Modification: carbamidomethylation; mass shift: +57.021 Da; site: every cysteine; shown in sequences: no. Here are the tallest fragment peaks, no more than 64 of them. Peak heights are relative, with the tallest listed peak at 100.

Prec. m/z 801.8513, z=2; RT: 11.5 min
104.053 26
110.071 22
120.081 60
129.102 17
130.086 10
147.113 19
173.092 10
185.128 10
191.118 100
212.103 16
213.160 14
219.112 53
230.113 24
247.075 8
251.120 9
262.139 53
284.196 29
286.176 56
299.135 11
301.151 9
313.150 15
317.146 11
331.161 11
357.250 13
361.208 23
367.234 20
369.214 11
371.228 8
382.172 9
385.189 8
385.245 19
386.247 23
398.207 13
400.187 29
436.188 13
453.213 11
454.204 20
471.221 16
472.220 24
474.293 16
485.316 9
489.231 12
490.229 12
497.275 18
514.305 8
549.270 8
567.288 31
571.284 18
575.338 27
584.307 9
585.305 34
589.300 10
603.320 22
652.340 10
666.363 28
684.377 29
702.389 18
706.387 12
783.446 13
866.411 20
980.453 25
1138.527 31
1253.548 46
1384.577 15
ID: AFMDGTNCMTLVDK (near certain, 99%)
Molecular formula: C66H107N17O23S3 | Calculated mass: 1601.6888 Da | Mass error: -0.5 ppm | Matched intensity: 43% | Bond coverage: 11 of 13 | Order taken from the database: A1-F2, G5-T6
What each peak is: 104.053: M immonium; 120.081: F immonium; 129.102: y1-H2O+; 130.086: y1-NH3+; 147.113: y1+; 191.118: a2+; 213.160: int(LV); 219.112: b2+; 247.075: int(MD); 262.139: y2+; 361.208: y3+; 474.293: y4+; 575.338: y5+; 706.387: y6+; 866.411: y7+; 980.453: y8+; 1138.527: y10+; 1253.548: y11+; 1384.577: y12+

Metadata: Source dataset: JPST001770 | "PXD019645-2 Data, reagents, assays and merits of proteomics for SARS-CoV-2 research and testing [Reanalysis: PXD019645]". Digestion of the proteins employed trypsin. Recorded on Orbitrap Fusion Lumos.